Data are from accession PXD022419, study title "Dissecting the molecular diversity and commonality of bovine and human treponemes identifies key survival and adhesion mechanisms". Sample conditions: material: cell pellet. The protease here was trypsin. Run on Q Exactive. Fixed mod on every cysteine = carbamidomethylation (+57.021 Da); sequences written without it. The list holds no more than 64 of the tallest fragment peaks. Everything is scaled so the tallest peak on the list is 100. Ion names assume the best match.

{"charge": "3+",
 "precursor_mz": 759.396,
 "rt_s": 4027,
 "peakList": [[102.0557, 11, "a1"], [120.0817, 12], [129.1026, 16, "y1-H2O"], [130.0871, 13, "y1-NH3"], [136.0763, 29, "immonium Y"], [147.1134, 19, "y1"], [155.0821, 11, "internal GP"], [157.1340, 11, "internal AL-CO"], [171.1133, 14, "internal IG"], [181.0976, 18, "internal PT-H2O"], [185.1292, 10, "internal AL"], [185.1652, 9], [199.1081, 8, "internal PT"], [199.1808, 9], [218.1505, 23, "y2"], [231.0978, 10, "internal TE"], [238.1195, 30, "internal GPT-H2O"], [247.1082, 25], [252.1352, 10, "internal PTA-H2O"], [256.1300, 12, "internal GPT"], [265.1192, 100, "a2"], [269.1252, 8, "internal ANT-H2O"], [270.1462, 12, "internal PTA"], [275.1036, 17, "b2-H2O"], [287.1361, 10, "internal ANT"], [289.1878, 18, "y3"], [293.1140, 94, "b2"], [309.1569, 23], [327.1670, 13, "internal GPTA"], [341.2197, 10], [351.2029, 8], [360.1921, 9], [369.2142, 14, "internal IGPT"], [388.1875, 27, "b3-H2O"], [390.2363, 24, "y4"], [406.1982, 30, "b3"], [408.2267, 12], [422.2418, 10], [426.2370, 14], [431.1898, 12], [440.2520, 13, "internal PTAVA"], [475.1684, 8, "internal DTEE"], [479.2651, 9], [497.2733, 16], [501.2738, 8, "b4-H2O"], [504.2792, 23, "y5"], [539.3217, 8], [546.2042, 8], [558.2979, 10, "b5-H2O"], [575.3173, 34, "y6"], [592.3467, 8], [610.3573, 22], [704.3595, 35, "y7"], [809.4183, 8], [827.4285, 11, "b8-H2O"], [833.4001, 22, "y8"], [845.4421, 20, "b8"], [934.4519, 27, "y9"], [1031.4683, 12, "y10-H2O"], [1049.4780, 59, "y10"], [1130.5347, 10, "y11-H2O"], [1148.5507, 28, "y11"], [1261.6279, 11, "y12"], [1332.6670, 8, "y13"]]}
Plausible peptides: {"EYLIGPTAVALVDTEEANTAAK": "99%"}
Mods: none
Chemical formula: C100H162N24O36
Backbone bonds with an ion: 16 of 21
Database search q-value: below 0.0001
Precursor neutral mass: 2275.166 Da
Residues the ladder does not order: E1-Y2, I4-A8